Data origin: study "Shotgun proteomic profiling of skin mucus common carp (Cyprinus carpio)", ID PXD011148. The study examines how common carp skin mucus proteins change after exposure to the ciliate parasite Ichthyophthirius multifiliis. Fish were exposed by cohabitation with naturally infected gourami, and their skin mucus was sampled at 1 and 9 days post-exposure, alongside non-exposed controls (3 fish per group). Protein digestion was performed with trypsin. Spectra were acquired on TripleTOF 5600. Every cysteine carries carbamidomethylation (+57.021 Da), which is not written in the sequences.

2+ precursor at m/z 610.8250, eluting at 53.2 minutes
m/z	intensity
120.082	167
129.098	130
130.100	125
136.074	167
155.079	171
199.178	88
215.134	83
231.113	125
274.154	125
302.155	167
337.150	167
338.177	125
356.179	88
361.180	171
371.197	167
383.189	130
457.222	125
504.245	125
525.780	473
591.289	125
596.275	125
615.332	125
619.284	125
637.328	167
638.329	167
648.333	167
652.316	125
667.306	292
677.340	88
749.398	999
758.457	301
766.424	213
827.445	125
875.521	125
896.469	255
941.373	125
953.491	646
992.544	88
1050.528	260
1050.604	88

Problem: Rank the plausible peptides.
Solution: AVPGFPNLSYR
Probability correct: 0.99

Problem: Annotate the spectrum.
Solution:
mz,ion
749.40,y6+
953.49,y8+
525.78,y9++
1050.53,y9+
896.47,y7+
120.08,imm F
136.07,imm Y
302.16,internal PGF
338.18,y2+

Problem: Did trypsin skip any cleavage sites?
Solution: No, none.